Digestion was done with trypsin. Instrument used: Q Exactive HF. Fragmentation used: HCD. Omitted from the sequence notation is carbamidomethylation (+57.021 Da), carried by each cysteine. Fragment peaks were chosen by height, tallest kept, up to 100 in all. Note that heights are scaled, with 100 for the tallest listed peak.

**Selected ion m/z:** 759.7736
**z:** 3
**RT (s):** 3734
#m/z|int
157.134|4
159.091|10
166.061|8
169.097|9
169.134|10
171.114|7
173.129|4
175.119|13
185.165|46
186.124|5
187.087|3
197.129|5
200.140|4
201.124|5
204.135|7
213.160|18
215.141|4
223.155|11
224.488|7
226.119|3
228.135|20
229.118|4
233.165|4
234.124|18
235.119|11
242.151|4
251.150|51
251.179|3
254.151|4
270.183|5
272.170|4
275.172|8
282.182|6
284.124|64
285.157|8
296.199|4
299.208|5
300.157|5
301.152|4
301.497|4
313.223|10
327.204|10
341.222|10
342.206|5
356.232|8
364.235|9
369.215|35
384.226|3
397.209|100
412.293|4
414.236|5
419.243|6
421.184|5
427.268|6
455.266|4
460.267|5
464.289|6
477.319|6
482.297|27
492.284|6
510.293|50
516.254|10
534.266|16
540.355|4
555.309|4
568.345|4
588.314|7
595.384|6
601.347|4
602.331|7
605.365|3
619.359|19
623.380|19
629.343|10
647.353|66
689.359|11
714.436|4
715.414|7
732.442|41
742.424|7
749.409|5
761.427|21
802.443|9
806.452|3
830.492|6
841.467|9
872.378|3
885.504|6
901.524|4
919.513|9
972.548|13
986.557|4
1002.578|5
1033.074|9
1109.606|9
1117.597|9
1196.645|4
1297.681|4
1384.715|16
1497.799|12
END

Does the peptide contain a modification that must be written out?
No, none to report.

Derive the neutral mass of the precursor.
It is 2276.299 Da, since (m/z − 1.00728) × 3 gives that value.

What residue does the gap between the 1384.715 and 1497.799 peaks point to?
That is a gap of 113.084, so it matches leucine or isoleucine (L/I) (residue mass 113.084).

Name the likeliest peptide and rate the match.
VLGGLGVAIISTSHGLLTGQQAGK (0.99)

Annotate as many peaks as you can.
185.165 [a2]; 186.124 [y2-H2O]; 204.135 [y2]; 213.160 [b2]; 270.183 [b3]; 275.172 [y3]; 299.208 [a4]; 327.204 [b4]; 555.309 [y11(2+)]; 588.314 [y6]; 689.359 [y7]; 749.409 [y15(2+)]; 802.443 [y8]; 841.467 [y17(2+)]; 919.513 [y19(2+)]; 972.548 [y10]; 1033.074 [y22(2+)]; 1109.606 [y11]; 1196.645 [y12]; 1297.681 [y13]; 1384.715 [y14]; 1497.799 [y15]

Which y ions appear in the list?
y2, y3, y6, y7, y8, y10, y11, y12, y13, y14, y15, y17, y19 and y22.